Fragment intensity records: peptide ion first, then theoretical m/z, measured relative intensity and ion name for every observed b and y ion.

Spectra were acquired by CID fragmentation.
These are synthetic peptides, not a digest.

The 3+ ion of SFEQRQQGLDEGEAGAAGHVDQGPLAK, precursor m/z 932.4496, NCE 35
414.235	20	y8^2+
428.287	50	y4
482.764	80	y9^2+
485.308	60	y5
511.275	60	y10^2+
537.770	20	b9^2+
546.793	40	y11^2+
582.312	50	y12^2+
595.283	50	b10^2+
610.823	110	y13^2+
613.367	190	y6
646.341	160	y14^2+
648.310	50	b5
659.805	10	b11^2+
688.315	20	b12^2+
710.863	30	y15^2+
728.394	180	y7
739.373	90	y16^2+
752.837	60	b13^2+
776.369	50	b6
788.355	70	b14^2+
803.895	170	y17^2+
816.866	70	b15^2+
827.462	210	y8
852.385	80	b16^2+
861.408	60	y18^2+
887.903	110	b17^2+
904.427	150	b7
916.414	150	b18^2+
917.950	60	y19^2+
946.461	40	y20^2+
961.449	50	b8
964.521	150	y9
984.943	200	b19^2+
1021.543	300	y10
1034.478	130	b20^2+
1074.533	130	b9
1092.580	999	y11
1152.570	20	y23^2+
1156.020	140	b22^2+
1163.617	50	y12
1184.531	150	b23^2+
1189.560	180	b10
1216.599	30	y24^2+
1220.638	160	y13
1281.121	50	y25^2+
1289.599	120	b25^2+
1291.675	90	y14
1318.602	60	b11
1325.118	50	b26^2+
1375.624	20	b12
1477.739	20	y16
1504.666	70	b13
1575.703	30	b14
1606.782	10	y17
1703.762	20	b16
1774.799	30	b17
1831.821	20	b18

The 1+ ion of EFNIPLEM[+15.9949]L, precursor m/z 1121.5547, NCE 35
391.161	13	b3
408.180	26	y3
601.298	52	b5
618.317	999	y5
714.382	52	b6
731.401	623	y6
843.425	52	b7
845.444	52	y7
990.460	104	b8
992.512	39	y8

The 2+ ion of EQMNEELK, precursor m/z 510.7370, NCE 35
147.113	125	y1
258.108	83	b2
260.197	333	y2
382.186	166	y6^2+
389.149	666	b3
446.216	166	y7^2+
518.282	583	y4
632.234	999	b5
761.277	83	b6
763.365	749	y6
874.361	583	b7
891.424	166	y7